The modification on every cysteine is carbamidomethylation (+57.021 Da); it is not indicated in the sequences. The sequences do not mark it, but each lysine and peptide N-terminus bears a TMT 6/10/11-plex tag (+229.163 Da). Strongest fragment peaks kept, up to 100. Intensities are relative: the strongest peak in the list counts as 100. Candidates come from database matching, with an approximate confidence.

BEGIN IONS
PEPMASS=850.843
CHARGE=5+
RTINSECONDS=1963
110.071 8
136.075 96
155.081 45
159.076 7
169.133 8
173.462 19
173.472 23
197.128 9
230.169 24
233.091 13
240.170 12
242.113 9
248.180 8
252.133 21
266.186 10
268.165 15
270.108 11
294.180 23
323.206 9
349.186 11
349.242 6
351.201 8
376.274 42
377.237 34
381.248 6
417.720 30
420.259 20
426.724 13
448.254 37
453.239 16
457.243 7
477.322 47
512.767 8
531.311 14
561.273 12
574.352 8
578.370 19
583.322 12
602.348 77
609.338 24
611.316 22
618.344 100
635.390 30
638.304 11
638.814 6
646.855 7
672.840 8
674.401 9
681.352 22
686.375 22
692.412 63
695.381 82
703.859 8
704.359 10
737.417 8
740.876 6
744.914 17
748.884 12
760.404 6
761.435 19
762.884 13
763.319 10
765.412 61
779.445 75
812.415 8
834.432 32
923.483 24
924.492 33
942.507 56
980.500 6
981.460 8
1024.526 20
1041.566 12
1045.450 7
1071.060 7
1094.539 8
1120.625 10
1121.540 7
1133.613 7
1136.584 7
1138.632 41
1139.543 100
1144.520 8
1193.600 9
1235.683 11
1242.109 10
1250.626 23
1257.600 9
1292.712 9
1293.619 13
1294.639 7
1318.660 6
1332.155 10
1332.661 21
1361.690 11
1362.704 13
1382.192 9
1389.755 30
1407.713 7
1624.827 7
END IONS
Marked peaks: 376.274 -> y1 +K | 477.322 -> y2 +T | 578.370 -> y3 +T | 635.390 -> y4 +G | 692.412 -> y5 +G | 779.445 -> y6 +S | 942.507 -> y7 +Y | 1041.566 -> y8 +V | 1138.632 -> y9 +P | 1235.683 -> y10 +P | 618.344 -> y10++ | 1292.712 -> y11 +G | 646.855 -> y11++ | 1389.755 -> y12 +P | 695.381 -> y12++ | 744.914 -> y13++ +V | 377.237 -> b1 +F | 531.311 -> b3 +PG | 602.348 -> b4 +A | 765.412 -> b5 +Y | 923.483 -> b7 +SA | 1024.526 -> b8 +T | 1293.619 -> b11 +DPG | 1071.060 -> b19++ | 1136.584 -> b20++ +M | 1193.600 -> b21++ +N | 1250.626 -> b22++ +N | 1332.155 -> b23++ +Y | 674.401 -> y5-H2O | 761.435 -> y6-H2O | 924.492 -> y7-H2O | 1120.625 -> y9-H2O | 609.338 -> y10-H2O++ | 686.375 -> y12-H2O++ | 834.432 -> b6-H2O | 1121.540 -> b9-H2O | 1242.109 -> b22-NH3++ | 349.242 -> a1 | 574.352 -> a4 | 737.417 -> a5 | 155.081 -> int. PG | 159.076 -> int. SA | 169.133 -> int. VP-CO | 197.128 -> int. VP | 252.133 -> int. PGP | 268.165 -> int. PGI | 270.108 -> int. DPG | 294.180 -> int. PPV | 349.186 -> int. PGPP | 351.201 -> int. VPGP | 381.248 -> int. PGIL | 448.254 -> int. PGPPV | 457.243 -> int. PPVY | 611.316 -> int. PGPPVY | 110.071 -> immonium H | 136.075 -> immonium Y | 230.169 -> tag ion | 1332.661 -> b23++ M+1
Assignment: FPGAYSATDPGILVNIHSAMNNYVVPGPPVYSGGTTK
Probability: 0.99
Molecular formula: C188[13C]8H299N45[15N]2O56S; Backbone bonds with an ion: 25 of 36; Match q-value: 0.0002; From protein: lytic cellulose monooxygenase (C4-dehydrogenating) (CTHT_0022130, G0S408); Position in protein: 210-246; Species: Chaetomium thermophilum; Observed mass: 4249.179 Da; Residues the ladder does not order: P2-G3, S6-A7, D9-G11, I12-A19

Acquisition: Sample: Thermochaetoides thermophila. Sample details: strain: CGMCC 3.17990; material: mycelium; medium: CCM medium; time: 3 days growth; temperature: 30, 50 and 55 °C mixed in one TMT set; fraction: 10. Proteolytic enzyme: trypsin. These are HCD spectra acquired on Q Exactive Plus.